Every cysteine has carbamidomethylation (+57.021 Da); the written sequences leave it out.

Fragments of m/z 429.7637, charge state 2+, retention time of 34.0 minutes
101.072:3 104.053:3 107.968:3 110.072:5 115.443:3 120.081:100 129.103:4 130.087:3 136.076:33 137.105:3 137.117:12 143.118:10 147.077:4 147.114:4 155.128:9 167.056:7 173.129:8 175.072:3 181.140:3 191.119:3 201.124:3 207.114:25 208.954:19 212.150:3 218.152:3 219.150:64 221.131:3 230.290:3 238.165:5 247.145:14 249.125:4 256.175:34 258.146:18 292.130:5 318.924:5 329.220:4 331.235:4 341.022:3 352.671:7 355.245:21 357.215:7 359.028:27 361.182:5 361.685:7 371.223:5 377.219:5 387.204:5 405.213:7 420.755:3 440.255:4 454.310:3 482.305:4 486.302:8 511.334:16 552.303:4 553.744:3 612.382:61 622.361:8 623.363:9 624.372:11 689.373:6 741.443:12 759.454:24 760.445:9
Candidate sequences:
  VFTGVVTK(+8) - 99%
Modified residues: a heavy SILAC label on K8
Elemental formula: C34[13C]6H67N7[15N]2O11
Intensity explained: 61%
Backbone bonds with an ion: 7 of 7
Protein match: Cell division cycle and apoptosis regulator protein 1 (CCAR1, Q8IX12)
Organism: Homo sapiens
Precursor neutral mass: 857.513 Da
Order not fixed by the main ion series: none
Labelled peaks:
m/z 155.128: y1
m/z 256.175: y2
m/z 355.245: y3
m/z 454.310: y4
m/z 511.334: y5
m/z 612.382: y6
m/z 759.454: y7
m/z 247.145: b2
m/z 405.213: b4
m/z 137.117: y1-H2O
m/z 238.165: y2-H2O
m/z 741.443: y7-H2O
m/z 371.223: y7-H2O(2+)
m/z 387.204: b4-H2O
m/z 219.150: a2
m/z 377.219: a4
m/z 420.755: precursor-H2O(2+)
m/z 173.129: VT-CO internal
m/z 201.124: VT internal
m/z 221.131: FT-CO internal
m/z 249.125: FT internal
m/z 258.146: TGV internal
m/z 357.215: TGVV internal
m/z 120.081: imm F

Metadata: Origin (species): Homo sapiens. The sample: strain: SNU-5; material: cells; health: stomach cancer; fraction: fraction 7. Protease used: trypsin. Recorded with HCD fragmentation (instrument: Q Exactive).